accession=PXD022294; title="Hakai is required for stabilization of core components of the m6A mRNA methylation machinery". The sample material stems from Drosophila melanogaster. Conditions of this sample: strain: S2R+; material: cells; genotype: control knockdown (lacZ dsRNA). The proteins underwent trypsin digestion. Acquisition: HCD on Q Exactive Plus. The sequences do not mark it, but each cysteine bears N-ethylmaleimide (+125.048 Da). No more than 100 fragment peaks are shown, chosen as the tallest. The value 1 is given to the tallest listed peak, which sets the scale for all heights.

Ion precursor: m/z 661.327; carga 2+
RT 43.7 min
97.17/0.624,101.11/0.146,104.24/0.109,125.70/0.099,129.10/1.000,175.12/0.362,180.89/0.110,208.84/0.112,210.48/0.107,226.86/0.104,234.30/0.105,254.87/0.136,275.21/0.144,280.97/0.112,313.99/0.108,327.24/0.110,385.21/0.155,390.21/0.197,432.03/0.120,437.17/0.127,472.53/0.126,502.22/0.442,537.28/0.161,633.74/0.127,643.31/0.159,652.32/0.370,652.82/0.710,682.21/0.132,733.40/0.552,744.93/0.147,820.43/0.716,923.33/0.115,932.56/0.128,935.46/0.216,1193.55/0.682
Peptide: KGNSDSPVFSQR
How sure: confident, 99%
Elemental formula: C55H88N18O20; Matched intensity: 51%; Backbone bonds with an ion: 7 of 11; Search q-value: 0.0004; Neutral mass: 1320.639 Da; Residues whose order the peaks leave open: G2-S4, P7-V8, S10-Q11
Fragment assignments:
mz,ion
175.12,y1
390.21,y3
537.28,y4
733.40,y6
820.43,y7
935.46,y8
1193.55,y11
502.22,b5
101.11,a1
652.32,p-H2O^2+
652.82,p-NH3^2+